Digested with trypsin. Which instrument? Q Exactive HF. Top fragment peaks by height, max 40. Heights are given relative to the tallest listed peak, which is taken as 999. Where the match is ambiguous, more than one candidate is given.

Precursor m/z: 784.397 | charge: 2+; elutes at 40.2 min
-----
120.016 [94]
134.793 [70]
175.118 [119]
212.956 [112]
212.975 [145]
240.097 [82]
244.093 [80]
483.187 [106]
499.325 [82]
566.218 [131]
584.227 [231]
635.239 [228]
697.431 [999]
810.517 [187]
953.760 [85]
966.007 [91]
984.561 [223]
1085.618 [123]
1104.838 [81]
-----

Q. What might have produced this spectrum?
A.
- (pyro)-QQDQTC(pam)IPTPVKR (confidence 0.99)

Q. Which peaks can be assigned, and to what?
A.
- 697.431: y6
- 584.227: b5
- 984.561: y8
- 810.517: y7
- 566.218: b5-H2O
- 1085.618: y9
- 175.118: y1
- 483.187: b4
- 240.097: b2
- 499.325: y4
- 244.093: internal QD

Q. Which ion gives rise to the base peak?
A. What appears at m/z 697.431 is y6, namely the last 6 residues (PTPVKR), charge 1+.

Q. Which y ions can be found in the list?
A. y1, y4, y6, y7, y8 and y9.

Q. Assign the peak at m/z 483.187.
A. That's b4 at m/z 483.187, in other words the first 4 residues (QQDQ), charge 1+.